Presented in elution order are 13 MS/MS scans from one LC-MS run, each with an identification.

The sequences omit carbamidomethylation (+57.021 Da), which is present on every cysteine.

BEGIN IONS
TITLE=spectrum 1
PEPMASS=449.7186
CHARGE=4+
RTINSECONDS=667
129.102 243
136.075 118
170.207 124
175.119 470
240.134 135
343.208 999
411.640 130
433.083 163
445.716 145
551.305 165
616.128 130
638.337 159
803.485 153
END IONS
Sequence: KESPNHEATYSAHPAR picked at isotope +1
P(correct): 90%
Could also be: none in contention
Fragment ions: immonium Y (136.075), y1 (175.119), b2-H2O (240.134), y3 (343.208), y5 (551.305), y6 (638.337)

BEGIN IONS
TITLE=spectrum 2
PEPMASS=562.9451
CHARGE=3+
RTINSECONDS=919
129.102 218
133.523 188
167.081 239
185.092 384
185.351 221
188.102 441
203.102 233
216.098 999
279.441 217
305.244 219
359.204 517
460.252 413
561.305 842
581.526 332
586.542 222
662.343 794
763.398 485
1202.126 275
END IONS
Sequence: NTTTTTTTTTTTTPSR picked at isotope +1
P(correct): 90%
Could also be: none in contention
Fragment ions: internal-PS-H2O (167.081), internal-PS (185.092), a2 (188.102), internal-TT (203.102), b2 (216.098), y3 (359.204), y4 (460.252), y5 (561.305), y6 (662.343), y7 (763.398)

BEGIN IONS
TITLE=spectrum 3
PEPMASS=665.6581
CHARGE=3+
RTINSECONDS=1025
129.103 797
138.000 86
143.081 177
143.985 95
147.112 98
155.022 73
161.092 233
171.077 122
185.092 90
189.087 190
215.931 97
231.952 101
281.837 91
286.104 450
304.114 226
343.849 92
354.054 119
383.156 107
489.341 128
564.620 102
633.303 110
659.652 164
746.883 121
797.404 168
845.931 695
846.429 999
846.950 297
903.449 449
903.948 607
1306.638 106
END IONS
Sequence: TSDPTSVDNTEKDDTIKK picked at isotope +1
P(correct): 90%
Could also be: none in contention
Fragment ions: y1-H2O (129.103), y1 (147.112), a2 (161.092), b2-H2O (171.077), b2 (189.087), b3-H2O (286.104), b3 (304.114), b4-H2O (383.156), y4 (489.341), parent-NH3^3+ (659.652), y13^2+ (746.883), y14^2+ (797.404), y15^2+ (845.931), y15^2+ isotope (846.429), y16^2+ (903.449), y16^2+ isotope (903.948), y11 (1306.638)

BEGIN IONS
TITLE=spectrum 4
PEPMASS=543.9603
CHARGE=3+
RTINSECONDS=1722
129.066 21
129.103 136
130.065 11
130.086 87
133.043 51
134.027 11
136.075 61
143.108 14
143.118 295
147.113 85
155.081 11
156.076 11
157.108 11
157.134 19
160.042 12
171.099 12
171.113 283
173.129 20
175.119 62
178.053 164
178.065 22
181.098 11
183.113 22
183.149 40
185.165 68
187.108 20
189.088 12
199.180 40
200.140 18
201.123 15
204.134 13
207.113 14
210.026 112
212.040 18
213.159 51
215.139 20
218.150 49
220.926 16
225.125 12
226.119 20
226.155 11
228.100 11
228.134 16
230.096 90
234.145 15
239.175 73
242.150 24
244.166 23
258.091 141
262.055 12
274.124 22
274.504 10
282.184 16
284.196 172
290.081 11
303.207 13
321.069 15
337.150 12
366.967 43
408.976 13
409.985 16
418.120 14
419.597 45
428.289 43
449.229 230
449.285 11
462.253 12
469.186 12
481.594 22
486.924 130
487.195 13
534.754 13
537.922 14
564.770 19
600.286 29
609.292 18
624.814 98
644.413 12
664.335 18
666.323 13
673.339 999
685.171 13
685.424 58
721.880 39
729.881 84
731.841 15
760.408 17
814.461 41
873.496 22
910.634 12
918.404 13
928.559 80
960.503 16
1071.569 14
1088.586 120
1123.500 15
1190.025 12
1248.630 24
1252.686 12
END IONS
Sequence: GLLPCCGSTVRPIAK picked at isotope +1
P(correct): 99%
Could also be: none in contention
Fragment ions: y1-H2O (129.103), y1-NH3 (130.086), immonium C(cam) (133.043), a2 (143.118), y1 (147.113), b2 (171.113), internal-ST (189.088), y2-H2O (200.140), y2-NH3 (201.123), y2 (218.150), internal-PC-CO (230.096), internal-PC (258.091), internal-PIA (282.184), b3 (284.196), internal-CC (321.069), internal-PCC (418.120), y4 (428.289), y12^3+ (449.229), y13^3+ (486.924), y11^2+ (624.814), y12-H2O^2+ (664.335), y12^2+ (673.339), y13^2+ (729.881), y9 (928.559), y10-NH3 (1071.569), y10 (1088.586), y11 (1248.630)

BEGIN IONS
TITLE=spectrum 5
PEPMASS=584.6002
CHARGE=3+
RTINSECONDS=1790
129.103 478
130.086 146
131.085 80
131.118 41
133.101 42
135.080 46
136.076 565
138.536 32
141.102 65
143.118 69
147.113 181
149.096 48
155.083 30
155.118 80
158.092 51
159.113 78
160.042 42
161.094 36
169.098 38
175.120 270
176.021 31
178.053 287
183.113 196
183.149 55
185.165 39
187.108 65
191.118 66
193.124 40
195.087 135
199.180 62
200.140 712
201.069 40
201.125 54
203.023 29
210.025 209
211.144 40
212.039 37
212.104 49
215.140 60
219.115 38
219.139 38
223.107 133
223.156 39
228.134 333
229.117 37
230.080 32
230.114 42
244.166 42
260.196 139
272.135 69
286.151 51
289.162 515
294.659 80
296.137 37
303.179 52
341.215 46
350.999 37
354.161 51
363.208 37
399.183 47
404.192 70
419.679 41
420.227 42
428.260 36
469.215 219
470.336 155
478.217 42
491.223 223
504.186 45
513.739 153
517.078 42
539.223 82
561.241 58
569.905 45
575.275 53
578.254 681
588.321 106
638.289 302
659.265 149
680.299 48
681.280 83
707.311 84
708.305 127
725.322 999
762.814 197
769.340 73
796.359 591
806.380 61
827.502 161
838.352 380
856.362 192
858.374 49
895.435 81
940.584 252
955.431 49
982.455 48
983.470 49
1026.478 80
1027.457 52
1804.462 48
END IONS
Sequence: GHTQDVMSVAFSSDNR picked at isotope +1
P(correct): 99%
Could also be: none in contention
Fragment ions: y1-NH3 (158.092), internal-SV-CO (159.113), internal-SV-H2O (169.098), y1 (175.120), internal-SV (187.108), internal-AF-CO (191.118), b2 (195.087), internal-TQ-H2O (212.104), internal-AF (219.115), internal-DN (230.080), internal-TQ (230.114), y2-NH3 (272.135), y2 (289.162), b3 (296.137), y6-H2O^2+ (354.161), y3 (404.192), b8-H2O^2+ (419.679), b9-H2O^2+ (469.215), b9^2+ (478.217), y4 (491.223), b10^2+ (513.739), b5 (539.223), y5 (578.254), b6 (638.289), y6-H2O (707.311), y6-NH3 (708.305), y6 (725.322), b7 (769.340), y7 (796.359), b8-H2O (838.352), b8 (856.362), y8 (895.435), b9 (955.431), y9 (982.455), b10 (1026.478)

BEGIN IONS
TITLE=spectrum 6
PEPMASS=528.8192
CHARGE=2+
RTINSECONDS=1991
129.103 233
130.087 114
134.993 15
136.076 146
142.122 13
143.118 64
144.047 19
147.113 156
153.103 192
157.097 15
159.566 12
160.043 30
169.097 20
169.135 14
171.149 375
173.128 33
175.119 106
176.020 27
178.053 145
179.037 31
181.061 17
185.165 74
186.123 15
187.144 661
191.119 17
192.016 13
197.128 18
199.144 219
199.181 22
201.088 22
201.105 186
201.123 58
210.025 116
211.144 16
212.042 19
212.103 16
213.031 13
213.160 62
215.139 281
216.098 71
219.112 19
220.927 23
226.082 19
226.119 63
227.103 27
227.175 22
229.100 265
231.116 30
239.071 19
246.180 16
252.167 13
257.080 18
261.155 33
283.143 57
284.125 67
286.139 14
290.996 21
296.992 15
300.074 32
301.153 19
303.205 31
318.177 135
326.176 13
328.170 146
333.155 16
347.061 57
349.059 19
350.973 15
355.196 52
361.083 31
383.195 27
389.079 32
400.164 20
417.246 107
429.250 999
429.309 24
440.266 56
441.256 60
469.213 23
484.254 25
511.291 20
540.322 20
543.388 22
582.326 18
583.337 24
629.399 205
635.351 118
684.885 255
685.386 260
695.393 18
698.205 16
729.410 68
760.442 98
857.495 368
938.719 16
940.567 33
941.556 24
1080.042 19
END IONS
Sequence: VVPMVLVGNK picked at isotope +1
P(correct): 99%
Could also be: none in contention
Fragment ions: y1-H2O (129.103), y1-NH3 (130.087), y1 (147.113), a2 (171.149), b2 (199.144), y2 (261.155), y3-NH3 (301.153), y3 (318.177), internal-VPM (328.170), y4 (417.246), y8^2+ (429.250), internal-PMVL (441.256), internal-PMVLV (540.322), y6 (629.399), y7 (760.442), y8 (857.495)

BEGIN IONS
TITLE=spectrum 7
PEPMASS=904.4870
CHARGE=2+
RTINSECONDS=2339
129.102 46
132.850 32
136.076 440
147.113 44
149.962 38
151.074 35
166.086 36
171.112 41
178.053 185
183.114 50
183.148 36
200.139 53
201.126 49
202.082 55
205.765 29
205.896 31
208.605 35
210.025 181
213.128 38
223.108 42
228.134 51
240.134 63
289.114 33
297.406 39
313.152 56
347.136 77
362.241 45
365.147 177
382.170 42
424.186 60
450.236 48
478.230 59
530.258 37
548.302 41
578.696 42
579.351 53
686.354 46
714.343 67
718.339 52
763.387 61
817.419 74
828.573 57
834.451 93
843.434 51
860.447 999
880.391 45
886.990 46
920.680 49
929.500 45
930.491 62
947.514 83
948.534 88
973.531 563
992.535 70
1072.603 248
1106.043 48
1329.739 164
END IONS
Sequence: YSNLGSLVLPSQSSNIK picked at isotope +1
P(correct): 99%
Could also be: none in contention
Fragment ions: y1-H2O (129.102), immonium Y (136.076), y1 (147.113), internal-LG (171.112), internal-SL-H2O (183.114), internal-NL-CO (200.139), internal-SL (201.126), internal-SN (202.082), a2 (223.108), internal-NL (228.134), internal-SSN (289.114), internal-PSQ (313.152), b3-H2O (347.136), b3 (365.147), a4 (450.236), b4 (478.230), y5 (548.302), b7-NH3 (718.339), y7 (763.387), b8-NH3 (817.419), y8-NH3 (843.434), y8 (860.447), b9-H2O (929.500), b9-NH3 (930.491), b9 (947.514), y9 (973.531), y10 (1072.603), y13 (1329.739)

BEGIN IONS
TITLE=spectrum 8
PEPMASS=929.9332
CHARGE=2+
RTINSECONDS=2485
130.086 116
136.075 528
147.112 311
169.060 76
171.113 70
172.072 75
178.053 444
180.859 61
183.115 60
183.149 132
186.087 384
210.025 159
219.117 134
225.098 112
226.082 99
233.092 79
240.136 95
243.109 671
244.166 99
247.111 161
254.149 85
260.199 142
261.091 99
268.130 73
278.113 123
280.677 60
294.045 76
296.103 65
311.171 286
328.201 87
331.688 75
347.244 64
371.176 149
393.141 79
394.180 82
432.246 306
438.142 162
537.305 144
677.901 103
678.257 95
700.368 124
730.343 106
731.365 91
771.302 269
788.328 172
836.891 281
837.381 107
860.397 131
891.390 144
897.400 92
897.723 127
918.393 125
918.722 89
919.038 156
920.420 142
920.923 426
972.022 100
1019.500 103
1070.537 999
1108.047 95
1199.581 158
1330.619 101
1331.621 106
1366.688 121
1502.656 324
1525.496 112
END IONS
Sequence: ANGLGDMEPICYNYIK picked at isotope +1
P(correct): 99%
Could also be: none in contention
Fragment ions: y1-NH3 (130.086), immonium Y (136.075), y1 (147.112), b2-NH3 (169.060), internal-GL (171.113), internal-NG (172.072), b2 (186.087), b3-H2O (225.098), b3-NH3 (226.082), b3 (243.109), y2 (260.199), internal-ME (261.091), internal-YN (278.113), internal-PIC (371.176), internal-CYN (438.142), y4 (537.305), y5 (700.368), b8-NH3 (771.302), b8 (788.328), y14^2+ (836.891), y6 (860.397), parent-H2O^2+ (920.420), parent-NH3^2+ (920.923), y8 (1070.537), y9 (1199.581), y10 (1330.619), y10 isotope (1331.621), y12 (1502.656)

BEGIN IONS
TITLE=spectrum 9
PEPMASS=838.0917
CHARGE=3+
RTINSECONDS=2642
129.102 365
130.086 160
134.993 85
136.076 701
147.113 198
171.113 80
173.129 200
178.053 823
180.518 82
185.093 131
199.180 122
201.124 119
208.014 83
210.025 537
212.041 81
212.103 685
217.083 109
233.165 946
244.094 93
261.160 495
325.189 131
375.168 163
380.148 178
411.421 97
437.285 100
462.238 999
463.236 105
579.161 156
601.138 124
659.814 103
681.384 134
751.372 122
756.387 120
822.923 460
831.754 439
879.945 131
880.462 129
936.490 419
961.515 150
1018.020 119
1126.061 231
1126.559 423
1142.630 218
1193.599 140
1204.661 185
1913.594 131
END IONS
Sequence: FLTDYINPNYQPNIIKDPSMK picked at isotope +1
P(correct): 90%
Could also be: none in contention
Fragment ions: y1-H2O (129.102), y1-NH3 (130.086), immonium Y (136.076), y1 (147.113), internal-PS (185.093), internal-NP (212.103), internal-TD (217.083), a2 (233.165), b2 (261.160), internal-INP (325.189), internal-PNY (375.168), internal-TDY (380.148), y4 (462.238), y14^2+ (822.923), parent-H2O^3+ (831.754), y15^2+ (879.945), y16^2+ (936.490), y17^2+ (1018.020), y19^2+ (1126.061), y19^2+ isotope (1126.559), y10 (1142.630)

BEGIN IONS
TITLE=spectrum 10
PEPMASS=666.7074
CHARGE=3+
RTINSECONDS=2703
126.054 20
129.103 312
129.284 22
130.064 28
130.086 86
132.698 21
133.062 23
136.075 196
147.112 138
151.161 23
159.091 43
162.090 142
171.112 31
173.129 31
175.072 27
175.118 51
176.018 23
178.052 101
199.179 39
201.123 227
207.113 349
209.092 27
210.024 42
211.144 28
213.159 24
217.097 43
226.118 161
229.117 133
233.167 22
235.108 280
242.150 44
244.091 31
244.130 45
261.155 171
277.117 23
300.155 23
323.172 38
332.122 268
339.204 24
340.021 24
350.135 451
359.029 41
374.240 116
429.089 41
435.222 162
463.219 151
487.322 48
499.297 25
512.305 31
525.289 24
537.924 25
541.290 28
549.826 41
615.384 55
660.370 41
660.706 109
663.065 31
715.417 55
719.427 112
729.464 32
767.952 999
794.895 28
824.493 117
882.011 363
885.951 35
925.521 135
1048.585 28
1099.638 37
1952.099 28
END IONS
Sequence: FSDLPPQLKNELQILNK picked at isotope +1
P(correct): 99%
Could also be: none in contention
Fragment ions: y1-H2O (129.103), y1-NH3 (130.086), y1 (147.112), internal-DL-CO (201.123), a2 (207.113), internal-LP (211.144), b2-H2O (217.097), internal-PQ (226.118), internal-DL (229.117), b2 (235.108), internal-QL (242.150), internal-NE (244.091), y2-NH3 (244.130), y2 (261.155), internal-PPQ (323.172), b3-H2O (332.122), internal-PQL (339.204), b3 (350.135), y3 (374.240), a4 (435.222), b4 (463.219), y4 (487.322), y5 (615.384), parent-H2O^3+ (660.370), parent-NH3^3+ (660.706), y12^2+ (719.427), y13^2+ (767.952), y14^2+ (824.493), y15^2+ (882.011), y16^2+ (925.521), y9 (1099.638)

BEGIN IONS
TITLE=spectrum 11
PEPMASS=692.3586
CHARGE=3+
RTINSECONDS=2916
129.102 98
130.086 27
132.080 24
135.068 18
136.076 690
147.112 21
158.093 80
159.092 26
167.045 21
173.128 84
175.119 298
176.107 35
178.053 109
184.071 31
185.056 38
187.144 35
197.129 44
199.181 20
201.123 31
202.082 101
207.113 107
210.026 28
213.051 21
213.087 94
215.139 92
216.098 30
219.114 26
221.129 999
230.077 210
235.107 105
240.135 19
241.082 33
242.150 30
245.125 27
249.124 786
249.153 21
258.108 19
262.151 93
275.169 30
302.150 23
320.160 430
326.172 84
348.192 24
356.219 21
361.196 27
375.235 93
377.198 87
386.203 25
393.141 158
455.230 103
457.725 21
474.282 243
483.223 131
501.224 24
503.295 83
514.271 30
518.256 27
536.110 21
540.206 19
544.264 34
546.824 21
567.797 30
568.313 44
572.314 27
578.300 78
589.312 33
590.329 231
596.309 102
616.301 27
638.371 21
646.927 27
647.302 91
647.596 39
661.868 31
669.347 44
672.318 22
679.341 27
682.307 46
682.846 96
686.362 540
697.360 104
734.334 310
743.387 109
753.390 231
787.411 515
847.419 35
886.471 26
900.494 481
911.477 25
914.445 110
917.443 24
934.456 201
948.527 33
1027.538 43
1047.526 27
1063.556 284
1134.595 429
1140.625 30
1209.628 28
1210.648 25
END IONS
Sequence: LTEAELQELLSISENEQK picked at isotope +1
P(correct): 90%
Could also be: none in contention
Fragment ions: y1-H2O (129.102), y1-NH3 (130.086), y1 (147.112), a2 (187.144), b2-H2O (197.129), b2 (215.139), y2 (275.169), b3-H2O (326.172), y3-H2O (386.203), y4-NH3 (501.224), y4 (518.256), b5 (544.264), y5 (647.302), y6 (734.334), y7 (847.419), b8 (914.445), y8 (934.456), b9 (1027.538), y9 (1047.526), b10 (1140.625), b11-H2O (1209.628)

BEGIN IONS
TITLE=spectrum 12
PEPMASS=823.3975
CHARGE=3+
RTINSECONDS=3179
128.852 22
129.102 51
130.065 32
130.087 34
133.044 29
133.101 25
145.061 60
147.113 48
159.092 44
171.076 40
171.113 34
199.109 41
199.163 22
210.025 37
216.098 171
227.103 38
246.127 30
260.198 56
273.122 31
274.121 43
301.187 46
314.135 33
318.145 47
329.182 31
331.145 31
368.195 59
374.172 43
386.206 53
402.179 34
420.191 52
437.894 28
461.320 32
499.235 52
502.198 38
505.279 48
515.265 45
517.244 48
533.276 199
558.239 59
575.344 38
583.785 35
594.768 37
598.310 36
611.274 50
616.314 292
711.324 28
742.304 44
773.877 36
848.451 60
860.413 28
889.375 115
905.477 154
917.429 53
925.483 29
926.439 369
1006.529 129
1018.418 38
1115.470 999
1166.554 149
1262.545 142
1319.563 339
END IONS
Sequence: VSCLGVPTDGMALCTGSWDSLLK picked at isotope +1
P(correct): 90%
Could also be: none in contention
Fragment ions: y1-H2O (129.102), y1-NH3 (130.087), immonium C(cam) (133.044), y1 (147.113), immonium W (159.092), y2 (260.198), internal-PTD (314.135), internal-CLG (331.145), b5-H2O (499.235), internal-PTDGM (502.198), b5 (517.244), y5 (575.344), y10^2+ (583.785), b6-H2O (598.310), b6 (616.314), y7 (848.451), y8 (905.477), y17-H2O^2+ (917.429), y17^2+ (926.439), y9 (1006.529), y10 (1166.554)

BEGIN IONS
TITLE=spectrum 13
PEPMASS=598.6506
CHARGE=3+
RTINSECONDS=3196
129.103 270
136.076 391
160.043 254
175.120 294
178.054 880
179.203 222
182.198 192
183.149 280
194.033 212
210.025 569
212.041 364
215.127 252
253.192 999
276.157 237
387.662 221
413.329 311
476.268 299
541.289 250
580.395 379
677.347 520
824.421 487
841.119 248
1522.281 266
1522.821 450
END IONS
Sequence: VAIDQLESLFNSSLEK picked at isotope +1
P(correct): 90%
Could also be: none in contention
Fragment ions: y1-H2O (129.103), y2 (276.157), y4 (476.268), y6 (677.347), y7 (824.421)

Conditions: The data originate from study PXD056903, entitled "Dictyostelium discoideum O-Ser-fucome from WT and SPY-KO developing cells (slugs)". Sample organism: Dictyostelium discoideum. Conditions of this sample: strain: AX3; genotype: wild type; treatment: immunoprecipitation with anti-O-Ser-fucose antibody; extract: anti-FOS immunoprecipitate. Protein cleavage by trypsin. Instrument: Q Exactive Plus (fragmentation by HCD).